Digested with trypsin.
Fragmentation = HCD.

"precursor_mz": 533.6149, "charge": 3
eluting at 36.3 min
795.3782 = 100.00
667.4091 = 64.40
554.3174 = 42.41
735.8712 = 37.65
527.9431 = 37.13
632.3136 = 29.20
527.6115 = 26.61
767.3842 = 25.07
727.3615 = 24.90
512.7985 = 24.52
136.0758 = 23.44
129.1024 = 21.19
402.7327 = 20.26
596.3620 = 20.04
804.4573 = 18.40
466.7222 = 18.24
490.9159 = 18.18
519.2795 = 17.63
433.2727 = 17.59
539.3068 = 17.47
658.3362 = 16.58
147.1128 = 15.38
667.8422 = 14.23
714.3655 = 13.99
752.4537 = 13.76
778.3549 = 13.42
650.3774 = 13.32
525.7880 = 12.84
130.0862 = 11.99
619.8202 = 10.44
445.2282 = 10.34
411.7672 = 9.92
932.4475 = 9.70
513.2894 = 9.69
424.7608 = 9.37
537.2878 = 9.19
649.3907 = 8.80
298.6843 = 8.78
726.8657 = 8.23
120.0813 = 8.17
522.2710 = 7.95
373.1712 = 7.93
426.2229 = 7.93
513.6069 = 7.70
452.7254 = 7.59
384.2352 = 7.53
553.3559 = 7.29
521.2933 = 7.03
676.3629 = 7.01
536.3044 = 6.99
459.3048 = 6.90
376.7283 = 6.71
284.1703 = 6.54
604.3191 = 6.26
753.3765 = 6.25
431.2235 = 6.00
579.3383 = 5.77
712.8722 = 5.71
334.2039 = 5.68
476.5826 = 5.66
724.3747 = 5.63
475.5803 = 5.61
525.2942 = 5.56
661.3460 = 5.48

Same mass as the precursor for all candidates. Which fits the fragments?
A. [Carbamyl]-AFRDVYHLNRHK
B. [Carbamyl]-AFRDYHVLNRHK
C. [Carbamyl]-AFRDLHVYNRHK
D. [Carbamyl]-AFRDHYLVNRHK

It is A, [Carbamyl]-AFRDVYHLNRHK.

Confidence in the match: 0.99
Fragment annotation:
120.08  immonium F
129.10  y1-H2O+
130.09  y1-NH3+
136.08  immonium Y
147.11  y1+
284.17  y2+
334.20  y5++
384.24  internal LNR
402.73  y6++
466.72  b7++
521.29  internal HLNR
527.61  precursor-H2O+++
527.94  precursor-NH3+++
536.30  y4-H2O+
537.29  y4-NH3+
554.32  y4+
604.32  a5+
632.31  b5+
650.38  y5-NH3+
658.34  b10++
726.87  b11++
767.38  a6+
778.35  b6-NH3+
795.38  b6+
804.46  y6+